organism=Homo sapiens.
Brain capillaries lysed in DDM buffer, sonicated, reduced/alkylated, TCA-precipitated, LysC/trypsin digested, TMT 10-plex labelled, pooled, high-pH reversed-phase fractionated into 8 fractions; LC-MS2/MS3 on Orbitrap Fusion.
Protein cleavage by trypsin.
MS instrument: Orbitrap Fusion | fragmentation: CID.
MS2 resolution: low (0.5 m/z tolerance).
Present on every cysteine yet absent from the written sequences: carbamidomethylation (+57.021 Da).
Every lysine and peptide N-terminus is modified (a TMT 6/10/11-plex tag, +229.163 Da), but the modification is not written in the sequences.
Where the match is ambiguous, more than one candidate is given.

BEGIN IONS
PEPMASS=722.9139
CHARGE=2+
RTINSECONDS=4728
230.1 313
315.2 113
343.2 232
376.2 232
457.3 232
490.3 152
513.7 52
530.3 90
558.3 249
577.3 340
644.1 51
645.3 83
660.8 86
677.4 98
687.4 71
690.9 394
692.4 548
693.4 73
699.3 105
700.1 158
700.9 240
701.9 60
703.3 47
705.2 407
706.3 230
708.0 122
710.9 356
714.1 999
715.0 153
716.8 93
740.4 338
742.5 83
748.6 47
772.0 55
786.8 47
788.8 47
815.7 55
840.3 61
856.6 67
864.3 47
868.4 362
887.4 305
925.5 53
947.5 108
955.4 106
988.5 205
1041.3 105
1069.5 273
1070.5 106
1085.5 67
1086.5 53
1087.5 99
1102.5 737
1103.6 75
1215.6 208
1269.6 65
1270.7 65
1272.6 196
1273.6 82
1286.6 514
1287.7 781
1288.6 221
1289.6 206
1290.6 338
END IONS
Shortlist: {"INTFYSNK": "99%"}
Modifications: only the fixed ones | Formula: C61[13C]8H107N13[15N]2O18 | Calculated monoisotopic mass: 1443.8128 Da | Observed mass: 1443.813 Da | Termini: one end was not made by the enzyme
Ions assigned:
376.2 → y1 +K
490.3 → y2 +N
577.3 → y3 +S
740.4 → y4 +Y
887.4 → y5 +F
988.5 → y6 +T
1102.5 → y7 +N
343.2 → b1 +I
457.3 → b2 +N
558.3 → b3 +T
705.2 → b4 +F
868.4 → b5 +Y
955.4 → b6 +S
1069.5 → b7 +N
1085.5 → y7-NH3
687.4 → b4-H2O
315.2 → a1
530.3 → a3
677.4 → a4
714.1 → parent-H2O^2+
706.3 → b4 M+1
1070.5 → b7 M+1
1086.5 → y7-NH3 M+1
1103.6 → y7 M+1